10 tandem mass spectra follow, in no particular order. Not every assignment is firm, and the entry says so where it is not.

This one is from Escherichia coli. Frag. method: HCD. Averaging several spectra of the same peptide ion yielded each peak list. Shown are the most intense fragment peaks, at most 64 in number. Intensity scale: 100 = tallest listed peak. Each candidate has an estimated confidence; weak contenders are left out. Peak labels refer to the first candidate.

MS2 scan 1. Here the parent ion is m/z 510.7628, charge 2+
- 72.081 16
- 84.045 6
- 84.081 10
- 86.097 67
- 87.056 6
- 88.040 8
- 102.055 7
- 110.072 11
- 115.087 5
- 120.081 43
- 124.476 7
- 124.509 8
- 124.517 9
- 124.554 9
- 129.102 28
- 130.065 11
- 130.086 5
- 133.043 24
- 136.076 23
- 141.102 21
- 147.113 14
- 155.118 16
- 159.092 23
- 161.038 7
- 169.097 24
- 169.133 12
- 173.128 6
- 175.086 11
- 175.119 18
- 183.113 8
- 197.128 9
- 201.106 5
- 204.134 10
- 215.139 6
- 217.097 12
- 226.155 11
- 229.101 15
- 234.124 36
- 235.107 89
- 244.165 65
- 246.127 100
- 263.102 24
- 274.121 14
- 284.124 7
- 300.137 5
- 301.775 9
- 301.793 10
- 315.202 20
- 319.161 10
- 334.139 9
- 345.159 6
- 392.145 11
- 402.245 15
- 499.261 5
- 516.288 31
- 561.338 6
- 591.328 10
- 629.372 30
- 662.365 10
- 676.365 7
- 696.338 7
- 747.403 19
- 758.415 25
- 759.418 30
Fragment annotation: [(147.113, "y1"), (244.165, "y2"), (315.202, "y3"), (561.338, "y5"), (676.365, "y6"), (747.403, "y7"), (274.121, "b2"), (345.159, "b3"), (129.102, "y1-H2O"), (130.086, "y1-NH3"), (226.155, "y2-H2O"), (133.043, "a1"), (246.127, "a2"), (334.139, "internal ADF"), (72.081, "immonium V"), (84.081, "immonium K-NH3"), (86.097, "immonium L/I"), (88.040, "immonium D"), (120.081, "immonium F")]
Best hit: C[+57.0215]LADFVAPK
Confidence: firm, 99%

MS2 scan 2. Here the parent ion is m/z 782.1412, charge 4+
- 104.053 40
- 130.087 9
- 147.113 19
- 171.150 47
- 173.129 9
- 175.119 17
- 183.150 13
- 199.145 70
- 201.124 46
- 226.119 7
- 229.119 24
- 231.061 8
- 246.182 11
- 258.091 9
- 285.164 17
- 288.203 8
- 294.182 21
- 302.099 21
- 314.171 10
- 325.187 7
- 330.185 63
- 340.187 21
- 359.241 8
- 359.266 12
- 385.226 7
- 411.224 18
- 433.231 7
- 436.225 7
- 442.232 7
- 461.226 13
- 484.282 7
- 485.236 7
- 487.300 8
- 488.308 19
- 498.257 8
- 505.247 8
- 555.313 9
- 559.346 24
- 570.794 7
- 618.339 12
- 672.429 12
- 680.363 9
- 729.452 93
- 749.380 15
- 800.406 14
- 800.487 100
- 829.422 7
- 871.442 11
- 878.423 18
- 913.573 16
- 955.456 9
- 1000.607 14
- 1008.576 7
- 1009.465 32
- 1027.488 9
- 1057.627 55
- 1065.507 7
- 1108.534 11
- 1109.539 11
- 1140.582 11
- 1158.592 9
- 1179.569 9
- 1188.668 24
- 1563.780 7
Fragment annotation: [(175.119, "y1"), (288.203, "y2"), (359.241, "y3"), (487.300, "y4"), (618.339, "y5"), (749.380, "y6"), (878.423, "y7"), (1009.465, "y8"), (1108.534, "y9"), (1179.569, "y10"), (229.119, "b2"), (829.422, "y15-NH3++"), (201.124, "a2"), (104.053, "immonium M"), (1109.539, "y9 isotope")]
Best hit: DLAN[+0.9840]ALDTSHGVGAQLPLTAAVMEMMQALR
Confidence: good, 85%

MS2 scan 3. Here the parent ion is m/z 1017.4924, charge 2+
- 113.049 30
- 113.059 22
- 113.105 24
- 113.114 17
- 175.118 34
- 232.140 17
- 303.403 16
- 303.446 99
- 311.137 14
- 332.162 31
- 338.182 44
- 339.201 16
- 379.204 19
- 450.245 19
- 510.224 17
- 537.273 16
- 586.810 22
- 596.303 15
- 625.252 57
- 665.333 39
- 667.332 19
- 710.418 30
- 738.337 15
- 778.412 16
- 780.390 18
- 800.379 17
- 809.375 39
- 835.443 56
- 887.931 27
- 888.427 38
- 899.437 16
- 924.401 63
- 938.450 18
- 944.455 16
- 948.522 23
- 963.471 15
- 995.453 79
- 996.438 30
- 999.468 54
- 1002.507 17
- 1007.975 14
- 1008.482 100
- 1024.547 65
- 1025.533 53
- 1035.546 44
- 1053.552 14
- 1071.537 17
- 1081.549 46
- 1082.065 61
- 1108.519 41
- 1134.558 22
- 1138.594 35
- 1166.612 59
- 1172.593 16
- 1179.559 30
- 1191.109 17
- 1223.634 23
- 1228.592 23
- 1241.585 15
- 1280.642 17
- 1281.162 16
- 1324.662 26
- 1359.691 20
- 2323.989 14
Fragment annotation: [(175.118, "y1"), (338.182, "y2"), (510.224, "y4"), (625.252, "y5"), (738.337, "y6"), (809.375, "y7"), (924.401, "y8"), (1108.519, "y10"), (1179.559, "y11"), (887.931, "y16++"), (938.450, "y17++"), (1008.482, "p-H2O++"), (339.201, "internal PLQ"), (596.303, "internal PLQEQ"), (667.332, "internal PLQEQA"), (888.427, "y16++ isotope")]
Best hit: ASTPLQEQAIADALDGDYR
Confidence: firm, 99%

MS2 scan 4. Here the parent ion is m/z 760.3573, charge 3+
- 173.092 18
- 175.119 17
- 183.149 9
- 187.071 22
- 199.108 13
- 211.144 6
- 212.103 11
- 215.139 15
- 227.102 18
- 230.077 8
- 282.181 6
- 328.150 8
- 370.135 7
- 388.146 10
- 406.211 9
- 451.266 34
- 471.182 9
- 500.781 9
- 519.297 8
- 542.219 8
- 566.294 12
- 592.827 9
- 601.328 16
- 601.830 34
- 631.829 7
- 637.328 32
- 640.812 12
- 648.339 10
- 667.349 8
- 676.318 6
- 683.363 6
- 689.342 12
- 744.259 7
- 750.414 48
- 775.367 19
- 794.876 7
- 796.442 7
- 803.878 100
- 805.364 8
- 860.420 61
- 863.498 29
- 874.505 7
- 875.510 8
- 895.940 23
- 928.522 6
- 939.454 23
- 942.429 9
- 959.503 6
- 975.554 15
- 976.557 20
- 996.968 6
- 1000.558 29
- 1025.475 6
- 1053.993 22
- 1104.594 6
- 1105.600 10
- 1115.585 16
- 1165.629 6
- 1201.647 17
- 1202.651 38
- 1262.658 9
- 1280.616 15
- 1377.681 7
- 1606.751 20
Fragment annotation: [(175.119, "y1"), (451.266, "y3"), (566.294, "y4"), (637.328, "y5"), (750.414, "y6"), (863.498, "y7"), (1000.558, "y8"), (500.781, "y8++"), (1115.585, "y9"), (1262.658, "y10"), (631.829, "y10++"), (1377.681, "y11"), (689.342, "y11++"), (775.367, "y13++"), (1606.751, "y14"), (803.878, "y14++"), (860.420, "y15++"), (895.940, "y16++"), (939.454, "y17++"), (996.968, "y18++"), (1025.475, "y19++"), (1053.993, "y20++"), (173.092, "b2"), (794.876, "y14-H2O++"), (212.103, "b3-H2O"), (471.182, "b6-H2O"), (542.219, "b7-H2O"), (187.071, "internal AD"), (230.077, "internal GGD")]
Best hit: ATGGDSALGGDDFDHLLADYIR
Confidence: firm, 99%

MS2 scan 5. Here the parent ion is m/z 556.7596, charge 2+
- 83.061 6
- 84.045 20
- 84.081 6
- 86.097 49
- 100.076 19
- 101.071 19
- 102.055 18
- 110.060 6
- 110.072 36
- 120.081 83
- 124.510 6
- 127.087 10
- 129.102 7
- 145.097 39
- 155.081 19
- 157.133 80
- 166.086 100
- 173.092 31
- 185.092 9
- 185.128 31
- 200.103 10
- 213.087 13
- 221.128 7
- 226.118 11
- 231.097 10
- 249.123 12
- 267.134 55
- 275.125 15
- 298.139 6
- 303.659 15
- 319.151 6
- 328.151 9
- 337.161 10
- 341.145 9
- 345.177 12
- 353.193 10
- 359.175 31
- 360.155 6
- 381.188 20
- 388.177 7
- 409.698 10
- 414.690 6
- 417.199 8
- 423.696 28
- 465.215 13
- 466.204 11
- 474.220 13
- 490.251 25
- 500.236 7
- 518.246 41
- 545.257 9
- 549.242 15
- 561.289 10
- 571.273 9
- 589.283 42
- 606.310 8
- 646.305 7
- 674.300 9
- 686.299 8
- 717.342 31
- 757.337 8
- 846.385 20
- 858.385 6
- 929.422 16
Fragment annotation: [(166.086, "y1"), (267.134, "y2"), (173.092, "b2"), (381.188, "b4"), (518.246, "b5"), (589.283, "b6"), (717.342, "b7"), (359.175, "b7++"), (846.385, "b8"), (423.696, "b8++"), (474.220, "b9++"), (249.123, "y2-H2O"), (155.081, "b2-H2O"), (226.118, "b3-H2O"), (500.236, "b5-H2O"), (571.273, "b6-H2O"), (414.690, "b8-H2O++"), (929.422, "b9-H2O"), (465.215, "b9-H2O++"), (145.097, "a2"), (353.193, "a4"), (490.251, "a5"), (561.289, "a6"), (200.103, "internal AQ"), (213.087, "internal ET-H2O"), (231.097, "internal ET"), (275.125, "internal HH"), (337.161, "internal HAQ"), (417.199, "internal AHHA"), (466.204, "internal HAQE"), (84.045, "immonium E-H2O"), (101.071, "immonium Q"), (102.055, "immonium E"), (110.072, "immonium H"), (120.081, "immonium F")]
Best hit: ATAHHAQETF
Confidence: firm, 99%

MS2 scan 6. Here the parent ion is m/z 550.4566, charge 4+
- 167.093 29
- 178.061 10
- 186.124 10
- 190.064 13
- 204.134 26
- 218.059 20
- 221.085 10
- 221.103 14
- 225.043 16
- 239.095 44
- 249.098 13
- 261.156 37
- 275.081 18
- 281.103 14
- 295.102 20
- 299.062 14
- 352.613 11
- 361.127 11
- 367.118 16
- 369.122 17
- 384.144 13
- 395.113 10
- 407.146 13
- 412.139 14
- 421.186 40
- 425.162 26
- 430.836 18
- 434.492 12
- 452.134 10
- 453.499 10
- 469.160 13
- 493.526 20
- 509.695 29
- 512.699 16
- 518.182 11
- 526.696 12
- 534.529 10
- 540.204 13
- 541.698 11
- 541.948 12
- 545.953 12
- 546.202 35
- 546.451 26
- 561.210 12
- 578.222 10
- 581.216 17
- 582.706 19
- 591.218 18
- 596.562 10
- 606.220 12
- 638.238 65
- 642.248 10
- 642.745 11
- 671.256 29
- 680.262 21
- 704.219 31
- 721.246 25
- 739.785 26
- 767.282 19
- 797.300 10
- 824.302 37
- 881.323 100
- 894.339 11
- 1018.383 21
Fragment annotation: [(204.134, "y2"), (261.156, "y3"), (421.186, "y4"), (581.216, "y5"), (638.238, "y6"), (767.282, "y7"), (384.144, "y7++"), (824.302, "y8"), (881.323, "y9"), (1018.383, "y10"), (509.695, "y10++"), (642.745, "y12++"), (671.256, "y13++"), (739.785, "y14++"), (493.526, "y14+++"), (797.300, "y15++"), (894.339, "y17++"), (596.562, "y17+++"), (642.248, "y18+++"), (680.262, "y20+++"), (218.059, "b2"), (275.081, "b3"), (412.139, "b4"), (469.160, "b5"), (606.220, "b6"), (721.246, "b7"), (361.127, "b7++"), (526.696, "b10++"), (591.218, "b11++"), (540.204, "b16+++"), (186.124, "y2-H2O"), (190.064, "a2"), (578.222, "a6"), (545.953, "p-H2O++++"), (546.202, "p-NH3++++"), (546.451, "p-NH3++++ isotope")]
Best hit: C[+57.0215]GGHGHDHGHEHGGEGC[+57.0215]C[+57.0215]GGK
Confidence: firm, 99%

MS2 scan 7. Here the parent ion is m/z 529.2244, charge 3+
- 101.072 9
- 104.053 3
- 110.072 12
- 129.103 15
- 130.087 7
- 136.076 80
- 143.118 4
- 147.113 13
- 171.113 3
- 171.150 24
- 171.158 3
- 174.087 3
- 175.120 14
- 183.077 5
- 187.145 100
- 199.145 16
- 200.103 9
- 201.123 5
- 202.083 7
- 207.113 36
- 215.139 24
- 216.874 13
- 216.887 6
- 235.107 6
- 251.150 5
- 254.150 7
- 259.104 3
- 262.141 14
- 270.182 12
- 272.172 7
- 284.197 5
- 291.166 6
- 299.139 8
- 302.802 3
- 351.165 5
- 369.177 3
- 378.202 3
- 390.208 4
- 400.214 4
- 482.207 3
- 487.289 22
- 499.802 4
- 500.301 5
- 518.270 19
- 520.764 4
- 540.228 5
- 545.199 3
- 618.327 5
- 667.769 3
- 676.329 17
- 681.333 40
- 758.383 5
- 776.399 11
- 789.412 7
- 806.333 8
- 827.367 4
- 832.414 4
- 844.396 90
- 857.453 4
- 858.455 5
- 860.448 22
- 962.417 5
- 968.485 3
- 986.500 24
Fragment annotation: [(147.113, "y1"), (262.141, "y2"), (540.228, "y4"), (806.333, "y6"), (962.417, "y8"), (235.107, "b2"), (129.103, "y1-H2O"), (130.087, "y1-NH3"), (667.769, "y12-NH3++"), (207.113, "a2"), (259.104, "internal NSG"), (545.199, "internal HEYD"), (104.053, "immonium M"), (110.072, "immonium H"), (136.076, "immonium Y")]
Best hit: AYNSGMGVHEYDDK
Confidence: good, 90%

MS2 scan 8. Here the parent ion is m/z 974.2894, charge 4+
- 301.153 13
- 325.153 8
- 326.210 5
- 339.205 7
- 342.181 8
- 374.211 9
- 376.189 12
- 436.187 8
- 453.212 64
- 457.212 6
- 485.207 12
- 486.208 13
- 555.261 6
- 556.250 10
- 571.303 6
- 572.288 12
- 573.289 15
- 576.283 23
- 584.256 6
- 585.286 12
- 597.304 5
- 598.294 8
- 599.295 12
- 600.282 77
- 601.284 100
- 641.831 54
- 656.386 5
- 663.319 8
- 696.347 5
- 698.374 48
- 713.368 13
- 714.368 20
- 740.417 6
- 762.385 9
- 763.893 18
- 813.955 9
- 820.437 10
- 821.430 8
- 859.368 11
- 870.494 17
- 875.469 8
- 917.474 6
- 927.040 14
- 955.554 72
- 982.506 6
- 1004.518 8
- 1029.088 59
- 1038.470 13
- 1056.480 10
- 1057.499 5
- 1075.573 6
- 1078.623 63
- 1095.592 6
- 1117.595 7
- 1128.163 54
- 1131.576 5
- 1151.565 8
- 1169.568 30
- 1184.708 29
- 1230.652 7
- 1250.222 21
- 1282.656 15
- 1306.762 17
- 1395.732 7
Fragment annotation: [(656.386, "y5"), (740.417, "y11++"), (813.955, "y12++"), (870.494, "y13++"), (927.040, "y14++"), (955.554, "y15++"), (1029.088, "y16++"), (1078.623, "y17++"), (1128.163, "y18++"), (1184.708, "y19++"), (1250.222, "y20++"), (1306.762, "y21++"), (301.153, "b4"), (597.304, "b7"), (1056.480, "b12"), (1169.568, "b13"), (1282.656, "b14"), (1395.732, "b15"), (1038.470, "b12-H2O"), (1151.565, "b13-H2O"), (555.261, "internal YFMI"), (571.303, "internal IFYF"), (1057.499, "b12 isotope")]
Best hit: ATGAPAQGSPMSLILMLVVFGLIFYFMILRPQQKR
Confidence: good, 90%

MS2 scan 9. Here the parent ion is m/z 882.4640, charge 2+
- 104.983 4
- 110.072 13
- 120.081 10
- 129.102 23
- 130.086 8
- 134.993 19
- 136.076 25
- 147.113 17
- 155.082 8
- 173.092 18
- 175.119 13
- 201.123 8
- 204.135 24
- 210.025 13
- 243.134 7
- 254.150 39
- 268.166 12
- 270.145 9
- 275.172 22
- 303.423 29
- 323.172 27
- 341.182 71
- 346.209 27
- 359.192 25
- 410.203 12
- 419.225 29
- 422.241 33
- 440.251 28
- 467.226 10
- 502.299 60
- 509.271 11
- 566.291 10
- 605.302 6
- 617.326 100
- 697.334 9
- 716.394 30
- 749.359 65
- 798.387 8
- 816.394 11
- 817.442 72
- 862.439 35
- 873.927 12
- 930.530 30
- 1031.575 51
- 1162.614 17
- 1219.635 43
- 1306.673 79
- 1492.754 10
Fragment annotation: [(147.113, "y1"), (204.135, "y2"), (275.172, "y3"), (346.209, "y4"), (502.299, "y6"), (617.326, "y7"), (716.394, "y8"), (817.442, "y9"), (930.530, "y10"), (1031.575, "y11"), (1162.614, "y12"), (1219.635, "y13"), (1306.673, "y14"), (173.092, "b2"), (359.192, "b4"), (129.102, "y1-H2O"), (130.086, "y1-NH3"), (155.082, "b2-H2O"), (254.150, "b3-H2O"), (341.182, "b4-H2O"), (440.251, "b5-H2O"), (816.394, "b9-H2O"), (201.123, "internal TV")]
Best hit: ATVSVSGMTITVN[+0.9840]GVAAGK
Confidence: firm, 99%

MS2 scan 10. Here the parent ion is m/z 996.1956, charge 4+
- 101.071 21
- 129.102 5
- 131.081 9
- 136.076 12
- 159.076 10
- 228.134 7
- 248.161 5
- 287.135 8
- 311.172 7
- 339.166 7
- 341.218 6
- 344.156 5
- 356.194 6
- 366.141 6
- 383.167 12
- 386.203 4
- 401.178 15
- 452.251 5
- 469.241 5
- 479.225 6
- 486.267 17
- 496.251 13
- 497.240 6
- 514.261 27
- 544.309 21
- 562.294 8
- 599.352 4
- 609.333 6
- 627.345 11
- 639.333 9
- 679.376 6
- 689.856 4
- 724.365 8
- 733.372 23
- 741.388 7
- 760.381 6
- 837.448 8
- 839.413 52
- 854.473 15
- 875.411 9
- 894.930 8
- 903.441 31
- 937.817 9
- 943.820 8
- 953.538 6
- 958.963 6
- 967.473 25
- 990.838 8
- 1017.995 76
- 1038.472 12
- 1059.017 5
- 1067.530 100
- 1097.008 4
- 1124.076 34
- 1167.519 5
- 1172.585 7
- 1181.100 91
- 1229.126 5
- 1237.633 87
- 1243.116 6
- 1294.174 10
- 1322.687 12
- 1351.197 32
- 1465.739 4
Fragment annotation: [(248.161, "y2"), (544.309, "y5"), (760.381, "y7"), (875.411, "y8"), (1038.472, "y9"), (1167.519, "y10"), (129.102, "y1-H2O"), (497.240, "b9-H2O++"), (101.071, "immonium Q"), (136.076, "immonium Y")]
Best hit: DGKAETYFVALDDTGHVIN[+0.9840]SGYQTC[+57.0215]AEYDTDPQATK
Confidence: tentative, 60%